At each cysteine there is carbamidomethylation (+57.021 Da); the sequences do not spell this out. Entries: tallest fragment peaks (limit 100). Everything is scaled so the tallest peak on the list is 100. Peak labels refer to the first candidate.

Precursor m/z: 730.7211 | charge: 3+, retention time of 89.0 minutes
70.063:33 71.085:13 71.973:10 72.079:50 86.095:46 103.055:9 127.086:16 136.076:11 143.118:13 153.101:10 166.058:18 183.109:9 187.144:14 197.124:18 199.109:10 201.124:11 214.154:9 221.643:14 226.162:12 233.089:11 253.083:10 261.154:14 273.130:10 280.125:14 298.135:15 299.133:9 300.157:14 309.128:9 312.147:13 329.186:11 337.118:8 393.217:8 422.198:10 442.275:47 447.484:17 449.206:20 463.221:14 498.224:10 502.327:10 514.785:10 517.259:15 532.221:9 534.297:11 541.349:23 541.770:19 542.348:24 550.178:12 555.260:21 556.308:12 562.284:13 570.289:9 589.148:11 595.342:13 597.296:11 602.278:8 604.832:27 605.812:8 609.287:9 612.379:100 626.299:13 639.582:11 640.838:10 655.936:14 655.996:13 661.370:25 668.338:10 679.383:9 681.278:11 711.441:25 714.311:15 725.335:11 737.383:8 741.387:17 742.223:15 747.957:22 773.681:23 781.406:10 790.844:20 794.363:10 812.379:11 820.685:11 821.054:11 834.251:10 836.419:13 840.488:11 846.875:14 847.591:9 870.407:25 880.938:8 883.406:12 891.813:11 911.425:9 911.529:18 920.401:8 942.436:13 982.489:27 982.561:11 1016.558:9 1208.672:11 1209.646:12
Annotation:
y4 442.275
y4++ 221.643
y5 +V 541.349
y6 +A 612.379
y7 +V 711.441
y8 +E 840.488
y9 +A 911.529
y10 +A 982.561
y11++ +E 556.308
y12 +P 1208.672
y12++ 604.832
y13++ +I 661.370
b4 449.206
b5 +L 562.284
b7 +YS 812.379
b9 +GI 982.489
b2-H2O 153.101
b7-H2O 794.363
a2 143.118
internal-AEV 300.157
P immonium 70.063
V immonium 72.079
L/I immonium 86.095
Y immonium 136.076
Potential peptides:
- AVDYLYSGIPEAAEVAVPVAR: very strong
Formula: C100H156N24O31
Calculated monoisotopic mass: 2189.1368 Da
Error: +2.1 ppm
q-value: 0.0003
From protein: Ubiquitin receptor RAD23 (L484_004410, W9SKK2)

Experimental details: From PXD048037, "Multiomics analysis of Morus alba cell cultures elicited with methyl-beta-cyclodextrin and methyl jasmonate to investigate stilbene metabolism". Source organism: Morus alba. Experimental condition: material: suspension culture cells; extract: total protein, phenol extraction, tryptic digest. Peptides were produced with trypsin as the protease. For these measurements the instrument was 6550 iFunnel Q-TOF LC/MS and fragmentation was done by CID.